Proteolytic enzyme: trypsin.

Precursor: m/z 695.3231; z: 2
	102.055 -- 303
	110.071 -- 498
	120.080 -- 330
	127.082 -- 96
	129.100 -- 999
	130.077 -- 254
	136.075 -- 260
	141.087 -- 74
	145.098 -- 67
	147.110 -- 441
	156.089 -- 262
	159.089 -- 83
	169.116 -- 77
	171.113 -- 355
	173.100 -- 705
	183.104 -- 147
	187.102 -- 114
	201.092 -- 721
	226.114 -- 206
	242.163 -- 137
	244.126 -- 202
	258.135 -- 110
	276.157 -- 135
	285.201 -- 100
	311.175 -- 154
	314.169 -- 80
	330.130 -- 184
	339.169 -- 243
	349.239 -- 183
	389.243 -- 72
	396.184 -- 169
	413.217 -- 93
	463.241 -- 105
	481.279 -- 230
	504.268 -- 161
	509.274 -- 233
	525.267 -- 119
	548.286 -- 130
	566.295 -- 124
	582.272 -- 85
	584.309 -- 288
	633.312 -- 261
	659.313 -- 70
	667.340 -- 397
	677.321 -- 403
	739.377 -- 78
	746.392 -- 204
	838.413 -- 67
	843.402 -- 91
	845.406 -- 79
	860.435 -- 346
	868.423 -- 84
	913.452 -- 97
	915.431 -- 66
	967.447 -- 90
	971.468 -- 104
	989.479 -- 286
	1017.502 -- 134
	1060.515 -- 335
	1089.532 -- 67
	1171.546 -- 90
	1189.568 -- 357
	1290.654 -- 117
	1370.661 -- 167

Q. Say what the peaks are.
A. y1 +K = 147.110 | y2 +E = 276.157 | y3 +I = 389.243 | y4 +D = 504.268 | y5 +E = 633.312 | y6 +L = 746.392 | y7 +N = 860.435 | y8 +E = 989.479 | y9 +A = 1060.515 | y10 +E = 1189.568 | b3 +AEE = 330.130 | y7-NH3 = 843.402 | y8-H2O = 971.468 | y10-H2O = 1171.546 | imm E = 102.055

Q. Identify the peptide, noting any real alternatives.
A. AEEAENLEDIEK [very high]

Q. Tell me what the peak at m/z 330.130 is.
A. Peak at m/z 330.130, assigned b3: the first 3 residues (AEE), charge 1+.

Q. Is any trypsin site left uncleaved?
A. Zero missed sites.

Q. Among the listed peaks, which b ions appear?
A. b3.

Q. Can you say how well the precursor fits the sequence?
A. Calculated m/z 695.3226 implies an error of +0.7 ppm.